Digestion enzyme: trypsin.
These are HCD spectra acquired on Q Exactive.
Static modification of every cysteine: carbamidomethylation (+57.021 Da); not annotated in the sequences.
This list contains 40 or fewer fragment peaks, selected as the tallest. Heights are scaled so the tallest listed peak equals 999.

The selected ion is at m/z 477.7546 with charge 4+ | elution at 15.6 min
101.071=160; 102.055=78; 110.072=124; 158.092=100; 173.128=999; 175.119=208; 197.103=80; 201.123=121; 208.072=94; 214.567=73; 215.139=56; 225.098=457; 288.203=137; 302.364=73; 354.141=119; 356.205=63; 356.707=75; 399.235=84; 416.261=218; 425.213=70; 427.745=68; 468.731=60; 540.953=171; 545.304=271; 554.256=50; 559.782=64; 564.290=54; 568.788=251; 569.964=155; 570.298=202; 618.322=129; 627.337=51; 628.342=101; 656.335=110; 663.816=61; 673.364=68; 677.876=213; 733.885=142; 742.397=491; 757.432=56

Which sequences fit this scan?
SLSHEVTRPEVQEQIR
Conf.: 0.99

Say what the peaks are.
{"101.07": "Imm-Q", "102.06": "Imm-E", "110.07": "Imm-H", "158.09": "y1-NH3", "173.13": "a2", "175.12": "y1", "197.10": "int SH-CO", "201.12": "b2", "225.10": "int SH", "288.20": "y2", "354.14": "int SHE", "399.24": "y3-NH3", "416.26": "y3", "425.21": "b4", "540.95": "y13 3+", "545.30": "y4", "554.26": "b5", "559.78": "b10-H2O 2+", "568.79": "b10 2+", "569.96": "y14 3+", "570.30": "y14 3+ iso1", "618.32": "b11 2+", "628.34": "y10 2+", "656.34": "y5-NH3", "673.36": "y5", "677.88": "y11 2+", "733.89": "y12-NH3 2+", "742.40": "y12 2+"}

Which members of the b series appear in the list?
b2, b4, b5, b10 and b11.

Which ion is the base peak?
The ion at m/z 173.128 is a2, corresponding to the first 2 residues (SL), charge 1+, minus CO.

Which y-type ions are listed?
y1, y2, y3, y4, y5, y10, y11, y12, y13 and y14.